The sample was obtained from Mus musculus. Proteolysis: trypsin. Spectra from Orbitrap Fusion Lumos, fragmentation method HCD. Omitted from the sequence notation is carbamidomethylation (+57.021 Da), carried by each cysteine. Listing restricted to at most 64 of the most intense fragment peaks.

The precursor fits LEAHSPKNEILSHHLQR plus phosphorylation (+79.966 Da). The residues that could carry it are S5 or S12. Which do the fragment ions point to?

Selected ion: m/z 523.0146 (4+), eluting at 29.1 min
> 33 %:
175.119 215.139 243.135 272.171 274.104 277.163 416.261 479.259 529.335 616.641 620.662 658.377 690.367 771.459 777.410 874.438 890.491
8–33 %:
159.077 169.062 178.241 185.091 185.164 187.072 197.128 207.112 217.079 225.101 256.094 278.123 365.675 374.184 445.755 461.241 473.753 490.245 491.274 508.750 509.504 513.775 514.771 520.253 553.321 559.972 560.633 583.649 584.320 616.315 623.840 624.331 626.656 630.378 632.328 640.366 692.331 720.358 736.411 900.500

With the modification on S5 there is a fit to y10^2 at 623.840, y6 at 777.410 and y7 at 890.491; with it on S12 there is not. Assigned site S5: LEAHS[+79.9663]PKNEILSHHLQR.

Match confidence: 0.99
Annotated peaks: {"y1": 175.119, "a2": 215.139, "b2": 243.135, "y4^2": 277.163, "y3": 416.261, "y7^2": 445.755, "y12^3": 491.274, "b5-98": 520.253, "y4": 553.321, "y15^3": 616.315, "y10^2": 623.840, "y5": 690.367, "y12^2": 736.411, "y6": 777.410, "y7": 890.491}